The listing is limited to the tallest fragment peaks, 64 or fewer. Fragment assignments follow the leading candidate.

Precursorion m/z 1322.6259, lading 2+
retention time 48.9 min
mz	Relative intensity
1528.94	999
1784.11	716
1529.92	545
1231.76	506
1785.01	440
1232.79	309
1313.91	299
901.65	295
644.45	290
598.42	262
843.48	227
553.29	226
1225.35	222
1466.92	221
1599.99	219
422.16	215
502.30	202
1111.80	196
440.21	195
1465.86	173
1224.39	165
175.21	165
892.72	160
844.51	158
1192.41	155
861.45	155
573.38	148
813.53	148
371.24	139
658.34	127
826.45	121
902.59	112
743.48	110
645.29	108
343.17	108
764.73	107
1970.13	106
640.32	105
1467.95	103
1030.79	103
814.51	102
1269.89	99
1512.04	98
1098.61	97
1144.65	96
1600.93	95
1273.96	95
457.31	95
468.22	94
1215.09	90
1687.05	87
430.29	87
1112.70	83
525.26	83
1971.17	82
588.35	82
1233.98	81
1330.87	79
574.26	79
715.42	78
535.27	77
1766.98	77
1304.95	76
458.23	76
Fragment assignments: 175.21 is y(1); 371.24 is b(4)-NH3; 457.31 is b(5)-H2O; 502.30 is y(5); 573.38 is y(6); 588.35 is b(6); 644.45 is y(7); 645.29 is y(7) isotope; 658.34 is b(7)-NH3; 715.42 is b(8)-NH3; 743.48 is y(8); 843.48 is b(9)-H2O; 861.45 is b(9); 892.72 is y(19) 2+; 901.65 is y(10); 902.59 is y(10) isotope; 1030.79 is y(11); 1098.61 is b(12)-H2O; 1144.65 is y(12); 1231.76 is y(13); 1232.79 is y(13) isotope; 1313.91 is parent-H2O 2+; 1330.87 is y(14); 1528.94 is y(16); 1529.92 is y(16) isotope; 1599.99 is y(17); 1600.93 is y(17) isotope; 1687.05 is y(18); 1766.98 is y(19)-NH3; 1784.11 is y(19); 1785.01 is y(19) isotope; 1970.13 is y(21); 1971.17 is y(21) isotope
Hits:
1. QGDSSLSGEPSAPTVSNEGTVAAGQAAR, 99%
Molecular formula: C106H174N34O45
Matched intensity: 64%
Bonds covered: 16 of 27
Species: Toxoplasma gondii
Observed mass: 2643.237 Da

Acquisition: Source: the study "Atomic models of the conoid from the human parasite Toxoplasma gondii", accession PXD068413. Source organism: Toxoplasma gondii. Enzyme used for proteolysis: trypsin. What were the spectra measured on? Orbitrap Eclipse. The fragment scans are low resolution (about ±0.5 m/z).